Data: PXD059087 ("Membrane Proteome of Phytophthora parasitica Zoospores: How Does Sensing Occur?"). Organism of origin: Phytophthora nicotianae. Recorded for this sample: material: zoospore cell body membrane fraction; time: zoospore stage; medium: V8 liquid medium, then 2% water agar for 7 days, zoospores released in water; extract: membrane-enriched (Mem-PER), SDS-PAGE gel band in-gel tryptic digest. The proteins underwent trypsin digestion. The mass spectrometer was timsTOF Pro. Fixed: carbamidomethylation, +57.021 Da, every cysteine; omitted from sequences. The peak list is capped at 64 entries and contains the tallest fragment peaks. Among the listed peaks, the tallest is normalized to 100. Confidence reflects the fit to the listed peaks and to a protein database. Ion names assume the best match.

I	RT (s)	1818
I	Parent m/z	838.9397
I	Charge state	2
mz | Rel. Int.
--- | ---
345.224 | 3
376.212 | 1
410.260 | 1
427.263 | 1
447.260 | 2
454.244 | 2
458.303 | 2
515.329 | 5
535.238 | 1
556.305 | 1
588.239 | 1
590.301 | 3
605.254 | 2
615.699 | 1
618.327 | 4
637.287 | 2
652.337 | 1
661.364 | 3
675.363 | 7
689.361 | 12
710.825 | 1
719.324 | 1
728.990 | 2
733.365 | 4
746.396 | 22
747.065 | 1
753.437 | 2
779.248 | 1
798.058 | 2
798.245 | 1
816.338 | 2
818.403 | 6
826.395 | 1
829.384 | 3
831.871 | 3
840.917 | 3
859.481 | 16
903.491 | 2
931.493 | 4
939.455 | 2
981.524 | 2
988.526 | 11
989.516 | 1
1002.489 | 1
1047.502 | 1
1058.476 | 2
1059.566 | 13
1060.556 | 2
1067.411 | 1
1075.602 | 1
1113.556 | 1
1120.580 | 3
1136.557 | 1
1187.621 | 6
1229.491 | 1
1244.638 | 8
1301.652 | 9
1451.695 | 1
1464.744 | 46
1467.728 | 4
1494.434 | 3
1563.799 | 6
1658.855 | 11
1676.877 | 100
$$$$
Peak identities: 1676.877 precursor, 1464.744 y15, 746.396 y7, 859.481 y8, 1059.566 y10, 689.361 b8, 988.526 y9, 1301.652 y14, 1244.638 y13, 675.363 y6, 818.403 b9, 1563.799 y16, 1187.621 y12, 515.329 y5, 931.493 b10, 618.327 b7, 661.364 a8, 345.224 y3, 458.303 y4, 903.491 a10, 1113.556 y11-NH3
Candidate: IVYGGGAAEIACGIAVR
Conf.: 99%
Calculated monoisotopic mass: 1675.8716 Da
Cleavages seen: 13 of 16
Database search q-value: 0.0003
Precursor neutral mass: 1675.865 Da
Residues the ladder does not order: G6-A7, A15-R17